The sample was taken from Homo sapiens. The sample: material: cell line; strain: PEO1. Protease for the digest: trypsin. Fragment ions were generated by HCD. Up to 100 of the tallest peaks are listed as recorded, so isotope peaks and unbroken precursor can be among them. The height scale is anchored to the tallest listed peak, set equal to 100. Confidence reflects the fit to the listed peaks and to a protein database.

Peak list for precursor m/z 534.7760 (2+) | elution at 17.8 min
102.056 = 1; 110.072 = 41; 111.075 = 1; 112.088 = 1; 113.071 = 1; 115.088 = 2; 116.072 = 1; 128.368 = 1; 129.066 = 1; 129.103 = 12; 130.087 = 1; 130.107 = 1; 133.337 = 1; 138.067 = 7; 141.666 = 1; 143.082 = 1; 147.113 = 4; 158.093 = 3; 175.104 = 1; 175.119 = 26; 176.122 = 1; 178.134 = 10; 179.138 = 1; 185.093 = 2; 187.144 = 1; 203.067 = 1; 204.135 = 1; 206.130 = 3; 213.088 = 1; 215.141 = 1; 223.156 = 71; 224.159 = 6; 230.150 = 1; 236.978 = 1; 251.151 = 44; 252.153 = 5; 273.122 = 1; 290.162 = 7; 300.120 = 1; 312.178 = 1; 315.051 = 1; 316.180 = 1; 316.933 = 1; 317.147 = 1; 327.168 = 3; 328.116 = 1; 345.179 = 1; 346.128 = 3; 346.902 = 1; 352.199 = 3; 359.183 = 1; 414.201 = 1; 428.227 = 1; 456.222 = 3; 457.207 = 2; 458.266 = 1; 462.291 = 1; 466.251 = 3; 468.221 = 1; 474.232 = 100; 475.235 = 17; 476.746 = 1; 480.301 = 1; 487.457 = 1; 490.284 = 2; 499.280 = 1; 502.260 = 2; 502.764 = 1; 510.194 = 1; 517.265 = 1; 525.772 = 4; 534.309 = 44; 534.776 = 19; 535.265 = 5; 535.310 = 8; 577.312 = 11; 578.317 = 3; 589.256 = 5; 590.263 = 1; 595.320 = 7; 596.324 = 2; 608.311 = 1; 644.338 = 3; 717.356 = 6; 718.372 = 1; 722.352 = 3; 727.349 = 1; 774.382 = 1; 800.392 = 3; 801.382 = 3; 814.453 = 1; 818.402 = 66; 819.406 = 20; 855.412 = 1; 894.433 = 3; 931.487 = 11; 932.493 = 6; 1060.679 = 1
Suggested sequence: HITKDPSDR
Conf.: high
Competing matches: none close
Modifications: none
Formula: C44H73N15O16
Error: +1.4 ppm
Measured neutral mass: 1067.537 Da
Residues the ladder does not order: P6-D8
Peak labels:
m/z 175.119: y1
m/z 474.232: y4
m/z 589.256: y5
m/z 717.356: y6
m/z 359.183: y6^2
m/z 818.402: y7
m/z 931.487: y8
m/z 466.251: y8^2
m/z 251.151: b2
m/z 352.199: b3
m/z 595.320: b5
m/z 894.433: b8
m/z 158.093: y1-NH3
m/z 273.122: y2-NH3
m/z 456.222: y4-H2O
m/z 457.207: y4-NH3
m/z 800.392: y7-H2O
m/z 801.382: y7-NH3
m/z 577.312: b5-H2O
m/z 223.156: a2
m/z 525.772: p-H2O^2
m/z 534.776: p^2
m/z 185.093: int(PS)
m/z 187.144: int(IT-CO)
m/z 203.067: int(SD)
m/z 213.088: int(DP)
m/z 215.141: int(IT)
m/z 230.150: int(TK)
m/z 300.120: int(DPS)
m/z 327.168: int(TKD-H2O)
m/z 345.179: int(TKD)
m/z 458.266: int(ITKD)
m/z 110.072: imm H
m/z 112.088: imm R-NH3
m/z 111.075: imm H+i
m/z 176.122: y1+i
m/z 224.159: a2+i
m/z 252.153: b2+i
m/z 475.235: y4+i
m/z 578.317: b5-H2O+i
m/z 590.263: y5+i
m/z 596.324: b5+i
m/z 819.406: y7+i
m/z 932.493: y8+i